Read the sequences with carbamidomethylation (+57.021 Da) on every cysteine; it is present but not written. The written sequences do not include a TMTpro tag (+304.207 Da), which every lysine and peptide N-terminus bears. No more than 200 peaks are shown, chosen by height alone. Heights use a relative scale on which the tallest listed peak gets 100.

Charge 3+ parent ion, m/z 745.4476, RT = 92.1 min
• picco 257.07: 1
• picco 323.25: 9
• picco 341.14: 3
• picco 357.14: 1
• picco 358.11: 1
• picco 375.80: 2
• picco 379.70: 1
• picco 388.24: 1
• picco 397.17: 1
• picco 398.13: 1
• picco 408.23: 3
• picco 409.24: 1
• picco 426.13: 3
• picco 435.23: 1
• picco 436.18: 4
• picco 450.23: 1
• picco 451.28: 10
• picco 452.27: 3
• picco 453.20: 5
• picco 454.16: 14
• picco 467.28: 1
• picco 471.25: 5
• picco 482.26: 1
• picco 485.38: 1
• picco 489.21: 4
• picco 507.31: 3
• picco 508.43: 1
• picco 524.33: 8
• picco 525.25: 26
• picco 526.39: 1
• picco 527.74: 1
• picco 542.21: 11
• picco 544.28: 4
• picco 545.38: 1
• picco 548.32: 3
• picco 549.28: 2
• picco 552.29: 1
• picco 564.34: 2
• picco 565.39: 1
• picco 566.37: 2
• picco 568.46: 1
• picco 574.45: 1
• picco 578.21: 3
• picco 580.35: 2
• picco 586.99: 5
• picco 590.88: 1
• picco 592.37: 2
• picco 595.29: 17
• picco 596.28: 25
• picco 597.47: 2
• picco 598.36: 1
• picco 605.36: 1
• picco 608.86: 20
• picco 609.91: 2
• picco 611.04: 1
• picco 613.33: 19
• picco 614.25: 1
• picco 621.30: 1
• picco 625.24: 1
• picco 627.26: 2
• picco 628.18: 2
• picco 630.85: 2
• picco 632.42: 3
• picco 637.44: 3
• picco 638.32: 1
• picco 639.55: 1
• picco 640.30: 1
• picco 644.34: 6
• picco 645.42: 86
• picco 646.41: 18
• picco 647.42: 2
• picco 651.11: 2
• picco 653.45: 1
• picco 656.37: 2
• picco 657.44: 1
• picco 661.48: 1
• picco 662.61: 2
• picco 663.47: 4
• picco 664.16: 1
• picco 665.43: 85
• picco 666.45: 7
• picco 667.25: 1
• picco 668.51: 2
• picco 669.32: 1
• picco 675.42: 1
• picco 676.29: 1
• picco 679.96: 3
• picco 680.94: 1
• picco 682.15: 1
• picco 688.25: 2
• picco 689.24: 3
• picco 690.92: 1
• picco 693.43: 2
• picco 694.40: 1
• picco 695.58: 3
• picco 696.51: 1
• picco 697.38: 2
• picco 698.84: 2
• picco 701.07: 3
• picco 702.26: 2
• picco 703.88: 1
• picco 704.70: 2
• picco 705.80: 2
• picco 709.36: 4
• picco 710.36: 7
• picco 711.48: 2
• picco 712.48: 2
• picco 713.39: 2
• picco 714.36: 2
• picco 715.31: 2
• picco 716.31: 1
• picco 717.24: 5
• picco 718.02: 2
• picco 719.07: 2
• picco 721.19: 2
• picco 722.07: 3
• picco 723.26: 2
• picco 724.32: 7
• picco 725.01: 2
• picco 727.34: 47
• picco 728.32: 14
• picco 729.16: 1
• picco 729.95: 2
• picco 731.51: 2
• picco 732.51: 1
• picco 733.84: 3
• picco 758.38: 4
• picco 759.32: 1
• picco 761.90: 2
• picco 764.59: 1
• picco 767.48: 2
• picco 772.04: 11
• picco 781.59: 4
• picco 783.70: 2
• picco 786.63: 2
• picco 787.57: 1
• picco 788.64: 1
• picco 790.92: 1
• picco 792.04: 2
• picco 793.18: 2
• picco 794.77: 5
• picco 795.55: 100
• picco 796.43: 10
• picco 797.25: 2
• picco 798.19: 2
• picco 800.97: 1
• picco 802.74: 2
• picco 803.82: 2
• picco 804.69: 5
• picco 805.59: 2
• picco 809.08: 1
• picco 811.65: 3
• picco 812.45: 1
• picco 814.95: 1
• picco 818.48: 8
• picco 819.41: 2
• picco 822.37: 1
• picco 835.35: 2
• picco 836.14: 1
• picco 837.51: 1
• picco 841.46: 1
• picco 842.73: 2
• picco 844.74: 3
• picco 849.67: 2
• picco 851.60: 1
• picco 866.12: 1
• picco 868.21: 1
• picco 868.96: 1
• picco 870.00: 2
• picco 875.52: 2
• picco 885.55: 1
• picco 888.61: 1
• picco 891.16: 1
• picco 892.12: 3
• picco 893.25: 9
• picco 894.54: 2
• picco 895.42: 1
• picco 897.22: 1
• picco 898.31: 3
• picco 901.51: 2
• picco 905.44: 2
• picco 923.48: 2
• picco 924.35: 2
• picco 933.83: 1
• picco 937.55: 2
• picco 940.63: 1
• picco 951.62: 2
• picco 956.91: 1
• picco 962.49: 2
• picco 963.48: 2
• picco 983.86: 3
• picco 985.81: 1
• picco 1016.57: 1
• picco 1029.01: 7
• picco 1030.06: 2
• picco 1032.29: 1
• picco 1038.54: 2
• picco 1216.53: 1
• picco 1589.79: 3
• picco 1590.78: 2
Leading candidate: TSVPVLDAELFIPPK 90%
Modifications: only the fixed ones
Bond coverage: 8 of 14
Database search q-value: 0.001
Taxon: Homo sapiens
Neutral mass: 2233.321 Da
Stretches of unproven order: T1-V3, P4-A8
What each peak is:
y_1	451.28
y_2	548.32
y_3	645.42
y_3^2+	323.25
y_4	758.38
y_5	905.44
b_3	592.37
b_8^2+	544.28
b_9^2+	608.86
b_10^2+	665.43
b_12	1589.79
b_12^2+	795.55
a_3	564.34
y_1 isotope	452.27
y_3 isotope	646.41
y_4 isotope	759.32
b_12 isotope	1590.78

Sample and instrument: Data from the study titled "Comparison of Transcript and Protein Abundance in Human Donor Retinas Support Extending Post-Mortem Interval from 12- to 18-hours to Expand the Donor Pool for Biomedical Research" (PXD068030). The specimen is from Homo sapiens. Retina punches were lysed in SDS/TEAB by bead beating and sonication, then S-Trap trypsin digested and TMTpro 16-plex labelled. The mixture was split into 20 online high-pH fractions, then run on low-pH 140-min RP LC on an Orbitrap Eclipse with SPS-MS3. Protein cleavage by trypsin. The fragmentation method was CID, and the measurements were made on Orbitrap Eclipse. Fragment tolerance: 0.5 m/z.